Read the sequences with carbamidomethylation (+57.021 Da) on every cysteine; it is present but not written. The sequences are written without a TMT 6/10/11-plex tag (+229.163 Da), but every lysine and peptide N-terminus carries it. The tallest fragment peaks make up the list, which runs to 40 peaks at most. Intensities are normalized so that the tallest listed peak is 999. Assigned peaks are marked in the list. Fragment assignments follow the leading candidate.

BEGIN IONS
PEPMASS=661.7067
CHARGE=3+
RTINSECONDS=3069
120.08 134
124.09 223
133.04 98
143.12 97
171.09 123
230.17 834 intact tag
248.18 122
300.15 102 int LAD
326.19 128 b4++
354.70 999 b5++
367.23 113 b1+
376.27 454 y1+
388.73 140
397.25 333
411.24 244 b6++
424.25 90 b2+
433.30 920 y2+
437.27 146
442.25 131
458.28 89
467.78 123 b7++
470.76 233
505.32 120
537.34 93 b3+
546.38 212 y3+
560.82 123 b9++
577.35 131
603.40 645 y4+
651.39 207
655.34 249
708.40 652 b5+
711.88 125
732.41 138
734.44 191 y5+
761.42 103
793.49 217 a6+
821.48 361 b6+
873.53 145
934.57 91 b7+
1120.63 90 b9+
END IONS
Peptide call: HGLNGILADEMGLGK
Conf.: confident
Elemental formula: C81[13C]8H149N21[15N]2O25S | Precursor error: -2.1 ppm | Matched intensity: 68% | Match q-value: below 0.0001 | Organism: Homo sapiens | Precursor neutral mass: 1982.098 Da

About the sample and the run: This sample is of Homo sapiens origin. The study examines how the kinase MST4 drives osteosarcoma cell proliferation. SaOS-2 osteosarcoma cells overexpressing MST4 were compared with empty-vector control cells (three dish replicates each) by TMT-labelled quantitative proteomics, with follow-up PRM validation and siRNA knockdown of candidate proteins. Sample conditions: strain: SaOS-2; material: osteosarcoma cells; tmt mix: MST4 overexpression and empty vector control, three replicates each. The protein sample was treated with trypsin for digestion. For these measurements the instrument was Orbitrap Fusion and fragmentation was done by HCD.